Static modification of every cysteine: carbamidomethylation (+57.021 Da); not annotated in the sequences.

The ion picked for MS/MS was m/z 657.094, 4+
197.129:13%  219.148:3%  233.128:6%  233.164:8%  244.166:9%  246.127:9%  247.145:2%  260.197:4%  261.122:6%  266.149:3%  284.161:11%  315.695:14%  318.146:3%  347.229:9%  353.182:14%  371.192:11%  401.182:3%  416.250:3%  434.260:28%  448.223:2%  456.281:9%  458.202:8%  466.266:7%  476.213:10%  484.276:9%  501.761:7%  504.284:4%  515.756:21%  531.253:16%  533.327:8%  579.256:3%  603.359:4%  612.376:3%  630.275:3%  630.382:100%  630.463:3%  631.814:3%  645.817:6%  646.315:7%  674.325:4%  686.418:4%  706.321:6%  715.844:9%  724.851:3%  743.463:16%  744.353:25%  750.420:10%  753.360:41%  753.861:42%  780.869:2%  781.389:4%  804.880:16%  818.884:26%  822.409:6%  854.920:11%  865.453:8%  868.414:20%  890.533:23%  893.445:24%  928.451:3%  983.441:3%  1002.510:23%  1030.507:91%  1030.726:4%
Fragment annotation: 197.129 is internal PV; 219.148 is internal VF-CO; 233.128 is internal PY-CO; 247.145 is internal VF; 260.197 is y2; 261.122 is internal PY; 266.149 is internal PVS-H2O; 284.161 is internal PVS; 315.695 is y6^2; 318.146 is internal PYG; 347.229 is y3; 371.192 is internal PVSS; 416.250 is y4-H2O; 434.260 is y4; 476.213 is internal PYGTG; 484.276 is internal PVSSL; 515.756 is b9^2; 533.327 is y5; 612.376 is y6-H2O; 630.382 is y6; 645.817 is b11^2; 646.315 is b11^2 isotope; 674.325 is b12^2; 715.844 is b13-H2O^2; 724.851 is b13^2; 743.463 is y7; 744.353 is b14-H2O^2; 753.360 is b14^2; 753.861 is b14^2 isotope; 818.884 is b15^2; 822.409 is b7; 865.453 is a8; 868.414 is b16^2; 890.533 is y8; 893.445 is b8; 1002.510 is a9; 1030.507 is b9
Best candidate: SRLTSYNAHPYGTGMVFLPVSSLK (99%)
Mods: none
Molecular formula: C119H185N31O34S
Calculated mass: 2624.3421 Da
Cleavages seen: 15 of 23
Source protein: Uncharacterized protein (LMXM_31_0350, E9B2F6)
Residues: 299-322
Protein's organism: Leishmania mexicana
Neutral mass: 2624.347 Da
Order taken from the database: S1-N7, P10-Y11, L23-K24

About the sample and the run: organism=Leishmania mexicana MHOM/GT/2001/U1103. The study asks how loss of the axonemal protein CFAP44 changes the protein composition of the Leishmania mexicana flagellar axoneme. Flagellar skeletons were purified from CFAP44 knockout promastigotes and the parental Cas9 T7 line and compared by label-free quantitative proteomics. Promastigotes extracted with 1% octylglucoside, then 1M NaCl; flagellar skeletons purified by sucrose gradient centrifugation; FASP tryptic digestion; LC-MS/MS on Q Exactive; label-free quantitation (SINQ). The sample: strain: MHOM/GT/2001/U1103 Cas9 T7; material: flagellar skeletons (axonemes) of promastigotes; genotype: parental (Cas9 T7); extract: detergent- and salt-insoluble flagellar skeleton fraction. Digestion enzyme: trypsin. Mass spectrometer: Q Exactive. Fragmentation method: HCD.